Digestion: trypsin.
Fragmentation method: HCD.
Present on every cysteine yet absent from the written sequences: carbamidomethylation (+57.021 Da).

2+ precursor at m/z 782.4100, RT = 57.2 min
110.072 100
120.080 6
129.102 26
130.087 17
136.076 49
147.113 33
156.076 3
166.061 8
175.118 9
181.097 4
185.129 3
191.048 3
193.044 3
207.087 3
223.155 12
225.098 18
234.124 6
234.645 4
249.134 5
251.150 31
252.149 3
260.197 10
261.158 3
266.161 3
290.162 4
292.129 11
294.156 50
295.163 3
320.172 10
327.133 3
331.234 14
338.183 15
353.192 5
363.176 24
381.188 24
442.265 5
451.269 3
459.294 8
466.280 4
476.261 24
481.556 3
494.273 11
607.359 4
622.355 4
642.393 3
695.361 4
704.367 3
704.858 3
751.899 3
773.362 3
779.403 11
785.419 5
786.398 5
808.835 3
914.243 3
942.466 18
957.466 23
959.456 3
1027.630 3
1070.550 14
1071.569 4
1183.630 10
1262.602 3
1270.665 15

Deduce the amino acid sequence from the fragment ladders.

A precursor at m/z 782.4100 with charge 2+ means a neutral mass of 1562.805 Da.

From a start of water plus a proton (19.018), the y ions read from the C-terminal end:
y1 147.113: +128.095 = K
y2 260.197: +113.084 = L/I
y3 331.234: +71.037 = A
y4 459.294: +128.060 = Q
y5 622.355: +163.061 = Y
y6 785.419: +163.064 = Y
y8 957.466: +172.047 = a gap consistent with D + G
y9 1070.550: +113.084 = L/I
y10 1183.630: +113.080 = L/I
y11 1270.665: +87.035 = S
MH+ minus the last y ion: 293.15 = a gap consistent with H + R

Reading the b ions from the N-terminus, with a proton (1.007) as the start:
b2 294.156: +293.149 = a gap consistent with H + R
b3 381.188: +87.032 = S
b4 494.273: +113.085 = L/I
b5 607.359: +113.086 = L/I
b7 779.403: +172.044 = a gap consistent with D + G
b8 942.466: +163.063 = Y

The steps fix <gap 293.149>SLL<gap 172.044>YYQALK, where a mass stands for residues that they leave open. Read L as L or I.

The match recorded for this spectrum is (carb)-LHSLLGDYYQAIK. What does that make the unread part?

(carb)-LH accounts for the 293.149 gap (calc. 293.149).
GD accounts for the 172.044 gap (calc. 172.048).
Peptide mass: 1562.809 Da (calculated).

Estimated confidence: very strong, 99%
Fragment annotation: immonium H at 110.072, a1 at 129.102, y1-NH3 at 130.087, immonium Y at 136.076, y1 at 147.113, int AI at 185.129, int HS-H2O at 207.087, int HS at 225.098, y2 at 260.197, a2 at 266.161, int YQ at 292.129, b2 at 294.156, int HSL-H2O at 320.172, int YY at 327.133, y3 at 331.234, int HSL at 338.183, a3 at 353.192, b3-H2O at 363.176, b3 at 381.188, y4-NH3 at 442.265, int HSLL at 451.269, y4 at 459.294, a4 at 466.280, b4-H2O at 476.261, b4 at 494.273, b5 at 607.359, y5 at 622.355, y12-H2O 2+ at 695.361, y12 2+ at 704.367, b7 at 779.403, y6 at 785.419, b8 at 942.466, y8 at 957.466, y9 at 1070.550, y10 at 1183.630, y11 at 1270.665